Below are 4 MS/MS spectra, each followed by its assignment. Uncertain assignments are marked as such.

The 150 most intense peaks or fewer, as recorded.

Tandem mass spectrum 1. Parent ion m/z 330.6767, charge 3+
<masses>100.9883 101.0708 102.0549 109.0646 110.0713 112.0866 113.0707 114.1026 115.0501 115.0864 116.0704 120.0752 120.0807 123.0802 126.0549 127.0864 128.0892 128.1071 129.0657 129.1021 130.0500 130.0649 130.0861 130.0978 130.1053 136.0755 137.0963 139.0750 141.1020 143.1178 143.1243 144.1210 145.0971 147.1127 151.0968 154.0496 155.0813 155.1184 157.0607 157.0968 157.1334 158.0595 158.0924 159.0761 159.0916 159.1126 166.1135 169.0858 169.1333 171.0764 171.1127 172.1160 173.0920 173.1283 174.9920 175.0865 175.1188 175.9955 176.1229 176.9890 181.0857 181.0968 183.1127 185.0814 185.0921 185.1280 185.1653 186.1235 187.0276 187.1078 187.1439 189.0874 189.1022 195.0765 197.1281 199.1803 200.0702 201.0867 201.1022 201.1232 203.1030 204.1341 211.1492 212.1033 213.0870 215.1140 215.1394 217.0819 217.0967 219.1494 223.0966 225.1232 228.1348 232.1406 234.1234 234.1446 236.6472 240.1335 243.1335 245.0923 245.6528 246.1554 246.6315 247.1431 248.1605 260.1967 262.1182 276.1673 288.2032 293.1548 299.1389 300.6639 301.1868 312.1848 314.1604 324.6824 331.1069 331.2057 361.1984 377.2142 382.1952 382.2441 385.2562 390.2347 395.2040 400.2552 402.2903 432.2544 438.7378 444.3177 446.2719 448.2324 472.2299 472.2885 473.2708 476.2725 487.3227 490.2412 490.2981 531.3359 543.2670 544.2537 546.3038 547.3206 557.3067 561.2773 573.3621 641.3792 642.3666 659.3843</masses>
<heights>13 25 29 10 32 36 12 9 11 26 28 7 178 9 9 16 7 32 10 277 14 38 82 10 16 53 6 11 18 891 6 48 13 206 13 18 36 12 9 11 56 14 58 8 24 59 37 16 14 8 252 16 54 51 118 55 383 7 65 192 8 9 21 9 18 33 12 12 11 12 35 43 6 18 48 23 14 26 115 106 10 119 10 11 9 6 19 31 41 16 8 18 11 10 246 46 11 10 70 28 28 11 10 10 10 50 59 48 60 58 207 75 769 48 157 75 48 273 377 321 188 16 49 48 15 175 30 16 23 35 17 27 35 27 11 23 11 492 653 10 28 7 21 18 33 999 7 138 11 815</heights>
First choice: unknown

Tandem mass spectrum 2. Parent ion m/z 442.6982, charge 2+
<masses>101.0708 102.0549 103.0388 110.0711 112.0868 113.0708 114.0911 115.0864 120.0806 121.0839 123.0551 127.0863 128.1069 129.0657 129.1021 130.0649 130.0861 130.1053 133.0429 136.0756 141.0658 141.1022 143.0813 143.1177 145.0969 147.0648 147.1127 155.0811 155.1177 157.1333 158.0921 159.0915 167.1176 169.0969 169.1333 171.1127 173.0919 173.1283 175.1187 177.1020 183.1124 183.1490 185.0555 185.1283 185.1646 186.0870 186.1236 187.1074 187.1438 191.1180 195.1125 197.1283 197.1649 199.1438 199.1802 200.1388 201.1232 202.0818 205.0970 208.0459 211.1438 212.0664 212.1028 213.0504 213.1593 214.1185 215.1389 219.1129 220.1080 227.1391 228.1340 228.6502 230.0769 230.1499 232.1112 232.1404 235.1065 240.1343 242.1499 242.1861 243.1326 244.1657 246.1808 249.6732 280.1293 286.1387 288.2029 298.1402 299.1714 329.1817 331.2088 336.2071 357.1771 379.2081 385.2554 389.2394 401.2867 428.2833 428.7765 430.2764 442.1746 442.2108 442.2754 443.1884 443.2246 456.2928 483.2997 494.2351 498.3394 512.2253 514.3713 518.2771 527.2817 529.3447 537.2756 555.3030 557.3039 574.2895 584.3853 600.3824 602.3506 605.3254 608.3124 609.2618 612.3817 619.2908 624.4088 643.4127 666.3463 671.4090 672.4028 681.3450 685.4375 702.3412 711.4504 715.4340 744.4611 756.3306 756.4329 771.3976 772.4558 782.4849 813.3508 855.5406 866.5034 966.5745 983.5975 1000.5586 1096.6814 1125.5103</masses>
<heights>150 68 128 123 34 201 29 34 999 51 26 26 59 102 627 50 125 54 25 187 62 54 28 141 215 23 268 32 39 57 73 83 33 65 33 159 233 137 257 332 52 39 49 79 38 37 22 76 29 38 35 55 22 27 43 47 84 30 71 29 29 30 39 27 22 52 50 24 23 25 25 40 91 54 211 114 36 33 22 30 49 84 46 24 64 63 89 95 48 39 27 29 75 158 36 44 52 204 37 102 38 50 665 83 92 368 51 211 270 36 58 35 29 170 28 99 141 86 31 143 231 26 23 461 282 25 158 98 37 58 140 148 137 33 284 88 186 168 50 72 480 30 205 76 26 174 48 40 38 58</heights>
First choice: AGFDDFGR (0.99)
Share of listed intensity explained: 20%
Backbone bonds with an ion: 7 of 7
Labelled peaks:
| m/z | ion |
|---|---|
| 101.07 | a2 |
| 112.09 | Imm-R-NH3 |
| 120.08 | Imm-F |
| 121.08 | Imm-F 13C |
| 129.07 | b2 |
| 158.09 | y1-NH3 |
| 175.12 | y1 |
| 232.14 | y2 |
| 379.21 | y3 |
| 494.24 | y4 |
| 609.26 | y5 |
| 756.33 | y6 |
| 813.35 | y7 |

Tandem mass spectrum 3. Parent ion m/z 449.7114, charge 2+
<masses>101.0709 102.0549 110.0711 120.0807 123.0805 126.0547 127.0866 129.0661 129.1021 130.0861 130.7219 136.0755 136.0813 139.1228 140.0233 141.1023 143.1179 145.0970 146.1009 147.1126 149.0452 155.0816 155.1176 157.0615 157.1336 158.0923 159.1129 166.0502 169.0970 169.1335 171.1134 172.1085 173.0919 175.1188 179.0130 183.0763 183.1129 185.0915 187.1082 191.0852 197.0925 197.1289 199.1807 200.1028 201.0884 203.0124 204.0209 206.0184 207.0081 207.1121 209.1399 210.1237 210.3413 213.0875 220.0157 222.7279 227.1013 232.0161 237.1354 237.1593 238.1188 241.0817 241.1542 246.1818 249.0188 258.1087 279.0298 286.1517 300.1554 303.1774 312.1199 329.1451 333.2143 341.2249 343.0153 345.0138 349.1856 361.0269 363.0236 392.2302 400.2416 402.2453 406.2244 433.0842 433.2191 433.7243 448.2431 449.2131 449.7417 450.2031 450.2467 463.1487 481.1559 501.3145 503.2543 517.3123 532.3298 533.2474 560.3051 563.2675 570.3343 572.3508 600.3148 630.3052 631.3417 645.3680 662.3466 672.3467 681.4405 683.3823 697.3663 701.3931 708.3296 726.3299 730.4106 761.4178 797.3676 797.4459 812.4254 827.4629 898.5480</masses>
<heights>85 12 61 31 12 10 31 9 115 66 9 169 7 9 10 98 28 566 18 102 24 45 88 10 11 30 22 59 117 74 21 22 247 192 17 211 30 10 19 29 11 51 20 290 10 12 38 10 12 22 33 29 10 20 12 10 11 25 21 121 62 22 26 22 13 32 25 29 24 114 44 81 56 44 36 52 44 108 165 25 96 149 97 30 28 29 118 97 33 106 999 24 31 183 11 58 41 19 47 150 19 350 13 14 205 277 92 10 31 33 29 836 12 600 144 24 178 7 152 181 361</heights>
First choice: unassigned

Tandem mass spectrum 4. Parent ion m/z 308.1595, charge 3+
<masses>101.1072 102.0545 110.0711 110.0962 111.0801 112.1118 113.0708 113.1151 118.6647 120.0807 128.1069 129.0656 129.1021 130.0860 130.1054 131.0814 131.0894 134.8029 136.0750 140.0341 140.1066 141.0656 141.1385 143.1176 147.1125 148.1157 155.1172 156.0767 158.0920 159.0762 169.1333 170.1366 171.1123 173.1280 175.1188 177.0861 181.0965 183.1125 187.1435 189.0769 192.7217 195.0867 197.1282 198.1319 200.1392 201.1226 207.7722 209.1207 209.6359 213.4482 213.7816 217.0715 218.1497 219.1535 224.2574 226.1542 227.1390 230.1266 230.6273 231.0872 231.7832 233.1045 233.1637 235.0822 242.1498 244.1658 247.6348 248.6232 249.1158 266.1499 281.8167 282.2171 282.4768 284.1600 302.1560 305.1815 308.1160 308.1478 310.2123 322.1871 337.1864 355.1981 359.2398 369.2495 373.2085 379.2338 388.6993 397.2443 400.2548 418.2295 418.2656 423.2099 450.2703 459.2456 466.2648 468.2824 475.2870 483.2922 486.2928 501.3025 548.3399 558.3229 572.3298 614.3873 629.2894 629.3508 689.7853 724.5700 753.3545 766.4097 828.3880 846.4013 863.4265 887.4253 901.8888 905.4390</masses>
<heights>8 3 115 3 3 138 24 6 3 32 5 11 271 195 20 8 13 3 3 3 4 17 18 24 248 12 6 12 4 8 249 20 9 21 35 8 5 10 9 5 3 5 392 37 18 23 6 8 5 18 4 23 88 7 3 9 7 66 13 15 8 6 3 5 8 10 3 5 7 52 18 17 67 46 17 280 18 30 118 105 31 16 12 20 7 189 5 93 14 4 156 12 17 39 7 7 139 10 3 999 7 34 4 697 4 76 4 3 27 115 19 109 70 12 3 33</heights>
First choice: none found

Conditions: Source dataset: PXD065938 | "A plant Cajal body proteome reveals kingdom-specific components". The sample under study is from Nicotiana benthamiana. The study isolates plant Cajal bodies from Nicotiana benthamiana leaves by fluorescence-activated nuclei and particle sorting of coilin-GFP-labelled particles and profiles them by label-free proteomics against nuclear input and negative-control samples. TurboID proximity labelling with Cajal body proteins as baits, against free TurboID, complements the isolated proteome. The deposited runs are search-engine peak list partitions, each pooling spectra from all samples of one experiment. Proteolysis: trypsin. The peak lists were processed by MaxQuant, which moves fragments of known charge to their 1+ m/z.